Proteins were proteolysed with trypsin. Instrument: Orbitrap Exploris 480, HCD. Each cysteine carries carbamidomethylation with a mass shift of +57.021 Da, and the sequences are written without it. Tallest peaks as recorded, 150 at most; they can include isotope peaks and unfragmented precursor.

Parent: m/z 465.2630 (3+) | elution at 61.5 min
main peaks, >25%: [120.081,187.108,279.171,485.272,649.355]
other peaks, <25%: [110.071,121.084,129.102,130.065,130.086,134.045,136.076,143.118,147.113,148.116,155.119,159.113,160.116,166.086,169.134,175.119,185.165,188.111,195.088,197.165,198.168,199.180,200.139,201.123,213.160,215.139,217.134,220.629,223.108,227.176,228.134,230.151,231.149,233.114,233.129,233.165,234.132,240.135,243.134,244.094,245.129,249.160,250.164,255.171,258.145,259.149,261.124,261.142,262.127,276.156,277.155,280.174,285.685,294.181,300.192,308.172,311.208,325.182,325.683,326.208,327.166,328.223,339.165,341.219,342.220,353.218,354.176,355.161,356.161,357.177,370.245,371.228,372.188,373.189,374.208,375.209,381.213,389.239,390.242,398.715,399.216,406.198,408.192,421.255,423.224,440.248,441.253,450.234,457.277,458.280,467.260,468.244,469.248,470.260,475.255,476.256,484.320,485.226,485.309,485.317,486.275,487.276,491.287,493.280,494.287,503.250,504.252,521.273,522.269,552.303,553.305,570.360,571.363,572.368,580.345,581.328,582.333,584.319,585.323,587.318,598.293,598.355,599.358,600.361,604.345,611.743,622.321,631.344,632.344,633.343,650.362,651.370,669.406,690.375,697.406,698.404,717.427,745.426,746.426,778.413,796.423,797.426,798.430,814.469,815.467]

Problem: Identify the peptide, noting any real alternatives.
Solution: {"KENLIFPYLEK": 0.99}

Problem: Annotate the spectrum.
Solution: 120.081 -> imm. F, 121.084 -> imm. F isotope, 129.102 -> y1-H2O, 130.086 -> y1-NH3, 136.076 -> imm. Y, 147.113 -> y1, 148.116 -> y1 isotope, 199.180 -> int LI-CO, 200.139 -> int NL-CO, 215.139 -> int LE-CO, 217.134 -> int FP-CO, 227.176 -> int LI, 228.134 -> int NL, 230.151 -> a2, 233.129 -> int PY-CO, 234.132 -> int PY-CO isotope, 240.135 -> b2-H2O, 243.134 -> int LE, 244.094 -> int EN, 245.129 -> int FP, 249.160 -> int YL-CO, 250.164 -> int YL-CO isotope, 258.145 -> b2, 259.149 -> b2 isotope, 261.124 -> int PY, 262.127 -> int PY isotope, 276.156 -> y2, 277.155 -> int YL, 325.182 -> y5²⁺, 325.683 -> y5²⁺ isotope, 339.165 -> int ENL-H2O, 341.219 -> int NLI, 342.220 -> int NLI isotope, 354.176 -> b3-H2O, 355.161 -> b3-NH3, 356.161 -> b3-NH3 isotope, 357.177 -> int ENL, 371.228 -> y3-H2O, 372.188 -> b3, 373.189 -> b3 isotope, 374.208 -> int PYL, 375.209 -> int PYL isotope, 389.239 -> y3, 390.242 -> y3 isotope, 398.715 -> y6²⁺, 406.198 -> int YLE, 408.192 -> int FPY, 457.277 -> a4, 458.280 -> a4 isotope, 467.260 -> b4-H2O, 468.244 -> b4-NH3, 469.248 -> b4-NH3 isotope, 470.260 -> int ENLI, 485.272 -> b4, 486.275 -> b4 isotope, 487.276 -> b4 2nd isotope, 503.250 -> int PYLE, 504.252 -> int PYLE isotope, 521.273 -> int IFPY, 552.303 -> y4, 553.305 -> y4 isotope, 570.360 -> a5, 571.363 -> a5 isotope, 572.368 -> a5 2nd isotope, 580.345 -> b5-H2O, 581.328 -> b5-NH3, 582.333 -> b5-NH3 isotope, 598.355 -> b5, 599.358 -> b5 isotope, 600.361 -> b5 2nd isotope, 631.344 -> y5-H2O, 632.344 -> y5-H2O isotope, 633.343 -> y5-H2O 2nd isotope, 649.355 -> y5, 650.362 -> y5 isotope, 651.370 -> y5 2nd isotope, 717.427 -> a6, 745.426 -> b6, 746.426 -> b6 isotope, 778.413 -> y6-H2O, 796.423 -> y6, 797.426 -> y6 isotope, 798.430 -> y6 2nd isotope

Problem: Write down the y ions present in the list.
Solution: y1, y2, y3, y4, y5 and y6.